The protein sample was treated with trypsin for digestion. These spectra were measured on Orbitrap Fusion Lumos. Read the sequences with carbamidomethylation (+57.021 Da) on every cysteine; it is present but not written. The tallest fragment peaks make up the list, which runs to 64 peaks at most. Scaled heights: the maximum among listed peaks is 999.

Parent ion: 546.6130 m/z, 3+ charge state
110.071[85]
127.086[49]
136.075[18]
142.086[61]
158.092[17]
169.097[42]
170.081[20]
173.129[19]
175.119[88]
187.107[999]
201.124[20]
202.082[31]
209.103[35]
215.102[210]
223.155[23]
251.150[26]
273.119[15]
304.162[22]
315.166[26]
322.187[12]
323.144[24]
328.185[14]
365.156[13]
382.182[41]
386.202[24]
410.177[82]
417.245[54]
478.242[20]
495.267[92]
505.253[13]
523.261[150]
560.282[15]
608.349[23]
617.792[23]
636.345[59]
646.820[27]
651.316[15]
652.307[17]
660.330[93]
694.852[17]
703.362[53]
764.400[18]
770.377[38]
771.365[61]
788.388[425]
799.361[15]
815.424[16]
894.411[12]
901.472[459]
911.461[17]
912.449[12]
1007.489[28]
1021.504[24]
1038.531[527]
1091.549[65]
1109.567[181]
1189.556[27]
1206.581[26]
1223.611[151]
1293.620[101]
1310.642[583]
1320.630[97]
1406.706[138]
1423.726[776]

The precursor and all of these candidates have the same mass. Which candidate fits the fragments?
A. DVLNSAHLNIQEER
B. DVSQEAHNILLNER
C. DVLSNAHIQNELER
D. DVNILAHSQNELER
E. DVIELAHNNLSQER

Option C: DVLSNAHIQNELER. Matched b and y ions stand at 10 for A, 4 for B, 13 for C, 7 for D and 7 for E.

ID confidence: secure
Peak identities:
ion	m/z
imm(H)	110.07
y1-NH3	158.09
internal LS-CO	173.13
y1	175.12
a2	187.11
internal LS	201.12
internal SN	202.08
internal AH	209.10
b2	215.10
internal HI-CO	223.16
internal HI	251.15
internal SNA	273.12
y2	304.16
internal LSN	315.17
internal AHI	322.19
internal NAH	323.14
b3	328.19
internal LSNA	386.20
internal SNAH	410.18
y3	417.25
y11-H2O^2	646.82
y5	660.33
y12-H2O^2	703.36
y6-H2O	770.38
y6-NH3	771.37
y6	788.39
y7	901.47
y8-NH3	1021.50
y8	1038.53
y9-H2O	1091.55
y9	1109.57
y10-NH3	1206.58
y10	1223.61
y11-NH3	1293.62
y11	1310.64
y12-NH3	1406.71
y12	1423.73